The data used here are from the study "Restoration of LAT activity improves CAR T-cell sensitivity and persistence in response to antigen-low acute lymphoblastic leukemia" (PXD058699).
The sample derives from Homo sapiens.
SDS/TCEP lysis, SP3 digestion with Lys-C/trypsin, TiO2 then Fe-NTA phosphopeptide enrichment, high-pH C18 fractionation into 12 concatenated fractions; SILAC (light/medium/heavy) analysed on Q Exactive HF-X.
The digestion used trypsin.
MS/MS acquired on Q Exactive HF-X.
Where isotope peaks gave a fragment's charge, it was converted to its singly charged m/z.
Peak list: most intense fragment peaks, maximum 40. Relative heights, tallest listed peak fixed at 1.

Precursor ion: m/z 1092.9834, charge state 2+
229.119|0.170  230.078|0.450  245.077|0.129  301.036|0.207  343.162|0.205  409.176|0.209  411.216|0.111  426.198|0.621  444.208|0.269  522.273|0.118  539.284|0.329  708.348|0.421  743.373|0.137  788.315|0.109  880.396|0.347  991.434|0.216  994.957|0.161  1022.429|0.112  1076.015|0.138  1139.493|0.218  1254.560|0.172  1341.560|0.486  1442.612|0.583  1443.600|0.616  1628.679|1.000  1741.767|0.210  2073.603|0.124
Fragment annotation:
708.348	y6
880.396	y8
1139.493	y10
1341.560	y12
1442.612	y13
1628.679	y14
1741.767	y15
230.078	b2
343.162	b3
444.208	b4
743.373	b6
991.434	y9-NH3
426.198	b4-H2O
539.284	b5-H2O
Assignment: DNLTLWTSDMQGDGEEQNK(+4)
Probability: 0.99
Runners-up: none
Mods: a SILAC label on K19 | Chemical formula: C89H133[2H]4N25O37S | Monoisotopic mass: 2183.9579 Da | Explained intensity: 70% | Cleavages seen: 9 of 18 | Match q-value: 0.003 | From protein: 14-3-3 protein epsilon (YWHAE, P62258) | Protein positions: 226-244 | Species: Homo sapiens | Observed mass: 2183.952 Da | Order not shown by the fragments: D1-N2, S8-D9, M10-Q11, G12-D13, G14-K19